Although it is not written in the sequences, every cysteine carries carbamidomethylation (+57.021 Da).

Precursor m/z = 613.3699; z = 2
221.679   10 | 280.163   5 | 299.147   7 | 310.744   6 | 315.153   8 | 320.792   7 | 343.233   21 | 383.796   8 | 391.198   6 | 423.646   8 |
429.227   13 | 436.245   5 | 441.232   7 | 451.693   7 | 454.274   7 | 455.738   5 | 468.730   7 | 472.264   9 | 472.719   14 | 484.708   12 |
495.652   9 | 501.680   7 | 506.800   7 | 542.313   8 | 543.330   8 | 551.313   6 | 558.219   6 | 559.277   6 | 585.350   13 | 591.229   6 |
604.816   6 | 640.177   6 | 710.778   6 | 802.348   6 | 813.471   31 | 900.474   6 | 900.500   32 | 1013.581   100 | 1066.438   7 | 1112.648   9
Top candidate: LVLSDLLEPVK
Reliability: high, 99%
PTMs: none; Calculated mass: 1224.7329 Da; Error: -6.3 ppm; Bonds covered: 6 of 10; Source protein: U3 small nucleolar RNA-associated protein 14 homolog A (UTP14A, Q3T0Q8); Position in protein: 86-96; Protein's organism: Bos taurus
Ions assigned:
mz,ion
343.233,y3
585.350,y5
813.471,y7
900.500,y8
1013.581,y9
1112.648,y10

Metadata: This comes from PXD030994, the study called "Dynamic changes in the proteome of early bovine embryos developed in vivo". Species of origin: Bos taurus. Sample details: strain: Holstein (donor dams); material: pooled embryos; setting: developed in vivo; time: blastocyst. The digest was prepared with trypsin. Mass spectrometer used: timsTOF Pro.